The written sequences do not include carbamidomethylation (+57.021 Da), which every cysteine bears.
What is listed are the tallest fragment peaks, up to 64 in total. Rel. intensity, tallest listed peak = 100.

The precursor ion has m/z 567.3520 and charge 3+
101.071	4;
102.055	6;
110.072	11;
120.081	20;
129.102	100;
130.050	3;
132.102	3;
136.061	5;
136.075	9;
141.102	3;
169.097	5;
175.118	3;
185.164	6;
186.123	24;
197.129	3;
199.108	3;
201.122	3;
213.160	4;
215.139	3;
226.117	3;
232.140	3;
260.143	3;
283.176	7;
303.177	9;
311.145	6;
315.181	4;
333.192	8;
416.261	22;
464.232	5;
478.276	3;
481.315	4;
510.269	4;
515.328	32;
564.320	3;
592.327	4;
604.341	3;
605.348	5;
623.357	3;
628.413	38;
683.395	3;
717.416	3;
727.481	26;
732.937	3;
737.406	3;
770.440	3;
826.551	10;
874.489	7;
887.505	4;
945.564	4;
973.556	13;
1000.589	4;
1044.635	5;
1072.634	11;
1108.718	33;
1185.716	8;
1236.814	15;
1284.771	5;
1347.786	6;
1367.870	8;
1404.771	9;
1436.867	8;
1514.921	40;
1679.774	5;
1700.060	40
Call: GKFMKPGKVVLVLAGR
Match confidence: very high
Also possible: none
Modifications: none | Elemental formula: C79H138N22O17S | Theoretical neutral mass: 1699.0331 Da | Precursor mass error: +0.6 ppm | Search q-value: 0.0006 | Protein: Large ribosomal subunit protein eL27 (Rpl27, P61358) | Residues: 2-17 | Organism: Mus musculus
Peak annotations:
y1 175.12
y2 232.14
y3 303.18
y4 416.26
y5 515.33
y6 628.41
y7 727.48
y8 826.55
y11 1108.72
y12 1236.81
y14 1514.92
b2 186.12
b3 333.19
b4 464.23
b5 592.33
b8 874.49
b9 973.56
b10 1072.63
b11 1185.72
b2-NH3 169.10
b3-H2O 315.18
b9-H2O(2+) 478.28
a9 945.56
a10 1044.64
VL-CO internal 185.16
VL internal 213.16
MK internal 260.14
KPG internal 283.18
PGKVV internal 481.32
immonium F 120.08

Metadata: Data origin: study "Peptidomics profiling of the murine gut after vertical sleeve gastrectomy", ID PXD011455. The sample comes from Mus musculus. The study asks whether raised plasma GLP-1 and PYY after bariatric surgery come from changes in gut hormone production. Peptides were profiled in stomach, intestinal regions and pancreas of mice after vertical sleeve gastrectomy or sham surgery. Recorded for this sample: extract: 80% acetonitrile supernatant, HLB solid phase extraction, reduced and alkylated peptides. Protease: none. Run on Q Exactive.